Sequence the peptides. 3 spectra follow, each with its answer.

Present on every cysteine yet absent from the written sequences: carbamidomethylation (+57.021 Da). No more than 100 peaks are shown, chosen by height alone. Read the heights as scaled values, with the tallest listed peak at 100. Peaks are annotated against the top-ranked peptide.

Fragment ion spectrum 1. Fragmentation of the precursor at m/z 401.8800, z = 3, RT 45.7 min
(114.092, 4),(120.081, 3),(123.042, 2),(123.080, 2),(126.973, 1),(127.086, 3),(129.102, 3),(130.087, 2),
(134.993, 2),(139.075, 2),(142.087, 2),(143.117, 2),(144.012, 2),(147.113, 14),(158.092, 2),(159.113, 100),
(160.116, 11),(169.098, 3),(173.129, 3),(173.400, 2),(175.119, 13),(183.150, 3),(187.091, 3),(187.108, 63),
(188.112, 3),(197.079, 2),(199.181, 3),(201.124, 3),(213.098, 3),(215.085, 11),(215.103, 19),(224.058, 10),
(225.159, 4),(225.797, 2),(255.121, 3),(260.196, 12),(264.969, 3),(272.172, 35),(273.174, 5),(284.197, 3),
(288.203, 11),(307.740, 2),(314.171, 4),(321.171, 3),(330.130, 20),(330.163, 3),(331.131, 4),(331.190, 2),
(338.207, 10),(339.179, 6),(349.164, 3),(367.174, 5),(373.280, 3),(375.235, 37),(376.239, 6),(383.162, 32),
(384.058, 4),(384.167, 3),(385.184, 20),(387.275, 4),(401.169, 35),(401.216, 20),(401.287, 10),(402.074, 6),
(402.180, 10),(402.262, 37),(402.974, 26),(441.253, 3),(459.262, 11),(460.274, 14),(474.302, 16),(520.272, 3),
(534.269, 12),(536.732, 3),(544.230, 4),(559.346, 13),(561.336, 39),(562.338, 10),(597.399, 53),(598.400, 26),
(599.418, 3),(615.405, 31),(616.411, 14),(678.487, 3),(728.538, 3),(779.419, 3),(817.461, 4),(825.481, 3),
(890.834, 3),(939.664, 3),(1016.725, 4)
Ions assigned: {"158.092": "y1-NH3", "175.119": "y1", "187.108": "a2", "188.112": "a2 iso1", "215.103": "b2", "288.203": "y2", "314.171": "b3", "330.130": "internal VDD", "331.131": "internal VDD iso1", "375.235": "y3", "376.239": "y3 iso1", "474.302": "y4", "544.230": "b5", "561.336": "y5", "562.338": "y5 iso1"}
Rank 1: DVVDDVSVSLR
Confidence: 0.99
Modifications: none | Calculated monoisotopic mass: 1202.6143 Da | Species: Homo sapiens

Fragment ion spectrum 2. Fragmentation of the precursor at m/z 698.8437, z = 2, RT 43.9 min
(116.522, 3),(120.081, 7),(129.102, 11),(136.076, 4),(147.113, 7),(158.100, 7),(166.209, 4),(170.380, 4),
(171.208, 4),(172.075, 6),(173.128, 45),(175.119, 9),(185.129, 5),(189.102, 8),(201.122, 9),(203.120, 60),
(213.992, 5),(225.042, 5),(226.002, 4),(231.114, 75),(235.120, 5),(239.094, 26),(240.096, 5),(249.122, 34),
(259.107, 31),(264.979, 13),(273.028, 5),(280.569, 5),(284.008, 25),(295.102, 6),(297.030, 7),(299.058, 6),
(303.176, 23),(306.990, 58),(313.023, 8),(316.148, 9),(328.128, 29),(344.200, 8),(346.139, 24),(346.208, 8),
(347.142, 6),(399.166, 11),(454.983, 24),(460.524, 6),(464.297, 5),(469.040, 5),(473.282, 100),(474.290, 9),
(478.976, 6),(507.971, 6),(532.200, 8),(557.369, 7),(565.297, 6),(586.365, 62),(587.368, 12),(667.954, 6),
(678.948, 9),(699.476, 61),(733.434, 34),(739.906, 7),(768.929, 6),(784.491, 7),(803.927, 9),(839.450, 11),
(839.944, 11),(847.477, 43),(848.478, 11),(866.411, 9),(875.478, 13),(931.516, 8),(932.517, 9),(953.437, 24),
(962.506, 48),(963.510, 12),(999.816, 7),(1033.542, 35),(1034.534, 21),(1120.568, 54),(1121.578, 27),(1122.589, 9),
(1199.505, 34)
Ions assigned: {"120.081": "imm(F)", "175.119": "y1", "249.122": "a2", "259.107": "b2-H2O", "303.176": "y2", "346.139": "b3-H2O", "347.142": "b3-H2O iso1", "473.282": "y4", "474.290": "y4 iso1", "532.200": "b5-H2O", "586.365": "y5", "587.368": "y5 iso1", "733.434": "y6", "847.477": "y7", "848.478": "y7 iso1", "962.506": "y8", "963.510": "y8 iso1", "1033.542": "y9", "1120.568": "y10", "1121.578": "y10 iso1", "1122.589": "y10 iso2"}
Rank 1: (+42.01)-SFSADNFIGIQR
Confidence: 0.99
Modifications: acetylation on the N-terminus | Calculated monoisotopic mass: 1395.6783 Da | Species: Homo sapiens

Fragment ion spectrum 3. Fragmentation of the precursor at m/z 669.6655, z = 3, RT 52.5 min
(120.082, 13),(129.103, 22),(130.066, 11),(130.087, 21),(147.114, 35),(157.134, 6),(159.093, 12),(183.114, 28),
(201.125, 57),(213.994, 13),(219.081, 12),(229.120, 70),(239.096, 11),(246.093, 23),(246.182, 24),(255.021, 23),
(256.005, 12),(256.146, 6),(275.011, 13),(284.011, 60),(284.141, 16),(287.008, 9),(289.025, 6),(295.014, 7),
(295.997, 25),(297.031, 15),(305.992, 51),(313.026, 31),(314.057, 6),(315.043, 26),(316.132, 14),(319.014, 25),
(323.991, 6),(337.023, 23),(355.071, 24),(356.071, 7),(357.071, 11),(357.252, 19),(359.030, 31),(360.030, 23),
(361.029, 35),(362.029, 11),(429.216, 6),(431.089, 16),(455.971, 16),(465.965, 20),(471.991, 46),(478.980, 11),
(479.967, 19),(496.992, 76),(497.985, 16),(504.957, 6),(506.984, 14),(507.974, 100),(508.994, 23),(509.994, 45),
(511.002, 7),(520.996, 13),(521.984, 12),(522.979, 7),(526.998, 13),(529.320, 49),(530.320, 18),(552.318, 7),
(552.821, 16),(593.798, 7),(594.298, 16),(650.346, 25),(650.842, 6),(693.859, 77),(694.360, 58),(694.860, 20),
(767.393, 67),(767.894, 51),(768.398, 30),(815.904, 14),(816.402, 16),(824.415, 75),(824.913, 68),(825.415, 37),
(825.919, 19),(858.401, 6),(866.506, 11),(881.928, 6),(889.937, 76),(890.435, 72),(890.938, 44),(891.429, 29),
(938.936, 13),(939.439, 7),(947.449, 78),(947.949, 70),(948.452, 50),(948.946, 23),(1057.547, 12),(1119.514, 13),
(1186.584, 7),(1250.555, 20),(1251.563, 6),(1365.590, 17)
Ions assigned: {"120.082": "imm(F)", "129.103": "y1-H2O", "130.087": "y1-NH3", "147.114": "y1", "159.093": "imm(W)", "201.125": "a2", "229.120": "b2", "246.182": "y2", "529.320": "y4", "530.320": "y4 iso1", "593.798": "y9^2+", "650.346": "y10^2+", "650.842": "y10^2+ iso1", "693.859": "y11^2+", "694.360": "y11^2+ iso1", "694.860": "y11^2+ iso2", "767.393": "y12^2+", "767.894": "y12^2+ iso1", "768.398": "y12^2+ iso2", "815.904": "y13-NH3^2+", "816.402": "y13-NH3^2+ iso1", "824.415": "y13^2+", "824.913": "y13^2+ iso1", "825.415": "y13^2+ iso2", "825.919": "y13^2+ iso3", "889.937": "y14^2+", "890.435": "y14^2+ iso1", "890.938": "y14^2+ iso2", "938.936": "y15-NH3^2+", "939.439": "y15-NH3^2+ iso1", "947.449": "y15^2+", "947.949": "y15^2+ iso1", "948.452": "y15^2+ iso2", "948.946": "y15^2+ iso3", "1057.547": "y8", "1186.584": "y9"}
Rank 1: LDMNFSLENREEPWVK
Confidence: 0.99
Modifications: none | Calculated monoisotopic mass: 2005.9568 Da | Species: Homo sapiens

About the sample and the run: Material from Homo sapiens was analysed. Proteolysis was carried out with trypsin. For these spectra the fragmentation method was HCD.